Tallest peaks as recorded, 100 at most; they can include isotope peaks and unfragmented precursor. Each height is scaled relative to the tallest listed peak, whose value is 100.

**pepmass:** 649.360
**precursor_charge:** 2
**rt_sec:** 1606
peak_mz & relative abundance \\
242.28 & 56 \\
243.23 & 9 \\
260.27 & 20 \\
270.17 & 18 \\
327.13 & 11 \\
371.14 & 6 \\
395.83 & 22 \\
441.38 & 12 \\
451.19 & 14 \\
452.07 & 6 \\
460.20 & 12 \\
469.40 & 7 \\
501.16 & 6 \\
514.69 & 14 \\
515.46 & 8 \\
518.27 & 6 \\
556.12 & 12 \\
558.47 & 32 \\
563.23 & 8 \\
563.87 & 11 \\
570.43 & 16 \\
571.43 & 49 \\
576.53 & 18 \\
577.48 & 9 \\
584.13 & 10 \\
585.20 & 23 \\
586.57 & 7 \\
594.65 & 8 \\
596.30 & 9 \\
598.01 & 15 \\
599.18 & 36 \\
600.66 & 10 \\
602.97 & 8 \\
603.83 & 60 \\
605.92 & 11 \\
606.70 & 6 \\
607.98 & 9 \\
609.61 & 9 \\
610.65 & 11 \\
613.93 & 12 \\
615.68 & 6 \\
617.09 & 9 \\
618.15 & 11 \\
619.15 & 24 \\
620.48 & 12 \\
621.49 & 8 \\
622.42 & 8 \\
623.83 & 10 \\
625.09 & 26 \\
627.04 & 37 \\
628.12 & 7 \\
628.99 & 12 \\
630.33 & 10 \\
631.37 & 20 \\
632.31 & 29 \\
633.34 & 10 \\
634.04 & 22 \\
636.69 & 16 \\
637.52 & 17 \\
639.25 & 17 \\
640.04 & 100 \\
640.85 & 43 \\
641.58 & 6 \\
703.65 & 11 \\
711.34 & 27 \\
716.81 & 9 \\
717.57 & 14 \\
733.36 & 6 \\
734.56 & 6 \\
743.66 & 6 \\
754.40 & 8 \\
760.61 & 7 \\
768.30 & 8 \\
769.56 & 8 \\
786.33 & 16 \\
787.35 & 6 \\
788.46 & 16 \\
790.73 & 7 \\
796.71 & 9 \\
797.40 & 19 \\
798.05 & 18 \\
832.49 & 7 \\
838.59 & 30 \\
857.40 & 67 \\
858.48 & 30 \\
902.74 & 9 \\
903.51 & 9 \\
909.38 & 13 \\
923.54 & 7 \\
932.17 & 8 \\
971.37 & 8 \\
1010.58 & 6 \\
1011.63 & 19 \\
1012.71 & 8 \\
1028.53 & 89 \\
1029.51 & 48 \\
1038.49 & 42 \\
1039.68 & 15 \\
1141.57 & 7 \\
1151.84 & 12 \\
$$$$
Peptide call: (cam)-VLGNPKNEELK
Confidence: 85%
Calculated mass: 1296.7038 Da
Bonds covered: 8 of 10
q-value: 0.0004
Protein match: Myosin light chain 6B (Myl6b, Q8CI43)
Protein positions: 107-117
Species: Mus musculus
Observed mass: 1296.705 Da
Explained peaks:
a2 or y2-H2O: 242.28
y2: 260.27
b2: 270.17
b3: 327.13
y3-H2O: 371.14
y4-NH3: 501.16
y4: 518.27
y10^2: 571.43
y5: 632.31
y5 iso1: 633.34
precursor-H2O^2: 640.04
y7: 857.40
y7 iso1: 858.48
b8: 909.38
y8: 971.37
y9: 1028.53
y9 iso1: 1029.51
b9: 1038.49
b9 iso1: 1039.68
y10: 1141.57

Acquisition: Species of origin: Mus musculus. Proteomic study of mouse soleus muscle under altered gravity (spaceflight, hypergravity and hindlimb unloading) to find gravity-responsive proteins linked to muscle and bone loss. Muscles from male C57BL/6J mice were analysed against matched controls, and soluble and insoluble protein fractions appear to have been measured separately. Sample details: strain: C57BL/6J; material: soleus muscle; treatment: hypergravity. The protein sample was treated with trypsin for digestion. Measurements were performed with LTQ Orbitrap Elite as the instrument. MS2 resolution: low (0.5 m/z tolerance).